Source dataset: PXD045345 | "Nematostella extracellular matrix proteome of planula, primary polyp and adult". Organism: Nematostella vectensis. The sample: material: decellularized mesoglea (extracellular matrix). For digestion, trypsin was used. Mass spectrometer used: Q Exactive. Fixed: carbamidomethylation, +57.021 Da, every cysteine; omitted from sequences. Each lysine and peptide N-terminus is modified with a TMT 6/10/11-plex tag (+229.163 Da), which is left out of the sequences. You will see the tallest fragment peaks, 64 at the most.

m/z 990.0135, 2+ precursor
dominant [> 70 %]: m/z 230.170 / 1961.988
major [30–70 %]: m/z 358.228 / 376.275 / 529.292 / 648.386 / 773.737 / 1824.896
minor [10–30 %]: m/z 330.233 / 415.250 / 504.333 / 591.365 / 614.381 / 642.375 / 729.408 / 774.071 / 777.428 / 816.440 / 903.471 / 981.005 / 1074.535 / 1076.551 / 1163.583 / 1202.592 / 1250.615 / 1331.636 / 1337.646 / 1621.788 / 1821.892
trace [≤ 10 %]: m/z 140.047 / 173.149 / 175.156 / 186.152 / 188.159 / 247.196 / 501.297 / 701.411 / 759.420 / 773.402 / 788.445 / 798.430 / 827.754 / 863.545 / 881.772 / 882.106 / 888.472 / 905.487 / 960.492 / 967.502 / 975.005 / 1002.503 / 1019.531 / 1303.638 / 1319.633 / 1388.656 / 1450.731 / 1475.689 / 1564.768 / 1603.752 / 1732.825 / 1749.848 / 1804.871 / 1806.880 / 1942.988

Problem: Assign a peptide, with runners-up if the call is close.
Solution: QGNLSSSGNQEGSQK, confident, 99%

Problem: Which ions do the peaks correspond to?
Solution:
230.17 intact tag
330.23 a1
358.23 b1
376.28 y1
415.25 b2
501.30 a3
504.33 y2
529.29 b3
591.37 y3
614.38 a4
642.38 b4
648.39 y4
701.41 a5
729.41 b5
759.42 y5-H2O
777.43 y5
788.45 a6
798.43 b6-H2O
816.44 b6
903.47 b7
905.49 y6
960.49 b8
981.01 p-H2O 2+
1002.50 y7-NH3
1019.53 y7
1074.54 b9
1076.55 y8
1163.58 y9
1202.59 b10
1250.62 y10
1303.64 a11
1319.63 y11-H2O
1331.64 b11
1337.65 y11
1388.66 b12
1450.73 y12
1475.69 b13
1564.77 y13
1603.75 b14
1621.79 y14

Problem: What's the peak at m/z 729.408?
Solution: The identity of the m/z 729.408 peak is b5: the first 5 residues (QGNLS), charge 1+.

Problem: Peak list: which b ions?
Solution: b1, b2, b3, b4, b5, b6, b7, b8, b9, b10, b11, b12, b13 and b14.

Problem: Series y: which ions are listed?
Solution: y1, y2, y3, y4, y5, y6, y7, y8, y9, y10, y11, y12, y13 and y14.

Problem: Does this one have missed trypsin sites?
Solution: No site was missed.